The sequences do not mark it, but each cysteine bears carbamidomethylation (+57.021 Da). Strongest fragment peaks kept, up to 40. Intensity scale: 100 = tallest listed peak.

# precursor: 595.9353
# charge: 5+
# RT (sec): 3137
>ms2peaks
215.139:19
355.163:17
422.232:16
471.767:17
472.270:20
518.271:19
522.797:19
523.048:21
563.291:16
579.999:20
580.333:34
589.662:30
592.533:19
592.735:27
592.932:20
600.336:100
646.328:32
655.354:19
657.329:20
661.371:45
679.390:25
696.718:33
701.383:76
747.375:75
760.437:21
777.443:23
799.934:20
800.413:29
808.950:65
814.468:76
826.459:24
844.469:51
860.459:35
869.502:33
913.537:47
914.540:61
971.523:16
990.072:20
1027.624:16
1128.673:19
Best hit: LRYVEVKHGRIAMLAIAGHLTQQNTR
ID confidence: 90%
Formula: C130H219N43O35S; Monoisotopic mass: 2974.6399 Da; Mass error: +0.1 ppm; Cleavages seen: 12 of 25; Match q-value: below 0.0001; Precursor neutral mass: 2974.640 Da
Assignments: [(518.271, "y4"), (646.328, "y5"), (747.375, "y6"), (860.459, "y7"), (563.291, "y10 2+"), (655.354, "y12 2+"), (696.718, "y19 3+"), (661.371, "b5"), (760.437, "b6"), (777.443, "b13 2+"), (869.502, "b15 2+"), (579.999, "b15 3+"), (990.072, "b18 2+"), (592.533, "p-NH3 5+"), (472.270, "int(RIAM)"), (580.333, "b15 3+ isotope"), (592.735, "p-NH3 5+ isotope"), (592.932, "p-NH3 5+ 2nd isotope")]

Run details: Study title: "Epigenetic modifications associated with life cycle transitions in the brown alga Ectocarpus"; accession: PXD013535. The sample originates from Ectocarpus siliculosus. Sample conditions: strain: Ec32; material: histones from isolated nuclei; extract: acid-extracted histones, SDS-PAGE gel band, protease digest. The peptides result from digestion with trypsin. The mass spectrometer used was Q Exactive HF-X, with HCD as the fragmentation method.